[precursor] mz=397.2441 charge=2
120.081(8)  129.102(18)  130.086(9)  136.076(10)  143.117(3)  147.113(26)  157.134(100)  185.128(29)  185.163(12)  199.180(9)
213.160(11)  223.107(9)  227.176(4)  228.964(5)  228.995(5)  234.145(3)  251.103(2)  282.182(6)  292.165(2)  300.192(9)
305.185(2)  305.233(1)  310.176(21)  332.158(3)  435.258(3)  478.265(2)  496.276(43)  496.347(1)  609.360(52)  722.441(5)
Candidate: ALIVSYK, probability 95%
Mods: none | Formula: C38H64N8O10 | Bond coverage: 5 of 6 | Precursor neutral mass: 792.474 Da
Fragment assignments: 129.102 y1-H2O+; 130.086 y1-NH3+; 136.076 Y immonium; 147.113 y1+; 157.134 a2+; 185.128 b2+; 185.163 internal IV-CO; 199.180 internal LI-CO; 213.160 internal IV; 223.107 internal SY-CO; 227.176 internal LI; 251.103 internal SY; 282.182 internal IVS-H2O; 292.165 y2-H2O+; 300.192 internal IVS; 305.185 y5++; 310.176 y2+; 478.265 y4-H2O+; 496.276 y4+; 609.360 y5+; 722.441 y6+

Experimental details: Sample details: organism: Metallosphaera javensis; material: whole cells; treatment: none (host monoculture). The enzyme used for digestion was trypsin. Data were collected with HCD fragmentation on Orbitrap Exploris 480.